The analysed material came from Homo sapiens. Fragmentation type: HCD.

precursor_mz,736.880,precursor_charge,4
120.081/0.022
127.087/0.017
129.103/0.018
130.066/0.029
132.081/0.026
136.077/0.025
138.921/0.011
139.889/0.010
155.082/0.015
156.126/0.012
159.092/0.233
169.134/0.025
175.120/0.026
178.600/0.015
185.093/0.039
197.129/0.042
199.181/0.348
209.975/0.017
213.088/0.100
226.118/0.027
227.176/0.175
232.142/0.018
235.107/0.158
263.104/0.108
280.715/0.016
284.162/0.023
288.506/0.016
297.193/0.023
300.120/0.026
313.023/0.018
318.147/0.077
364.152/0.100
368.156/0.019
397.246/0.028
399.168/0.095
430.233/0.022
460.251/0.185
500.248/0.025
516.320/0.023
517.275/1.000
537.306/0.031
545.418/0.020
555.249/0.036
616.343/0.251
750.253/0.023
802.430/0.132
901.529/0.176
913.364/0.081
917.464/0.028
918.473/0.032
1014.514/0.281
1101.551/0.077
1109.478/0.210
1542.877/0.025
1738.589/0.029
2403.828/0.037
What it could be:
  LLSTLQYPRPSSGTLASASPDWVGPSTR, 0.90
Formula: C130H206N36O42
Bond coverage: 9 of 27
Protein match: Disabled homolog 2-interacting protein (DAB2IP, Q5VWQ8)
Protein positions: 939-966
Species: Homo sapiens
Measured neutral mass: 2943.491 Da
Order not shown by the fragments: S3-A18, P25-T27
Ion assignments: y1 +R (175.120), y4 +PST (460.251), y5 +G (517.275), y6 +V (616.343), y7 +W (802.430), y8 +D (917.464), y9 +P (1014.514), y10 +S (1101.551), b2 +LL (227.176), y5-NH3 (500.248), b4-H2O (397.246), a2 (199.181), int GP-CO (127.087), int GP (155.082), int PS (185.093), int PD (213.088), int SPD (300.120), int PDW (399.168), int STLQ (430.233), imm. Y (136.077), imm. W (159.092), y8 13C (918.473)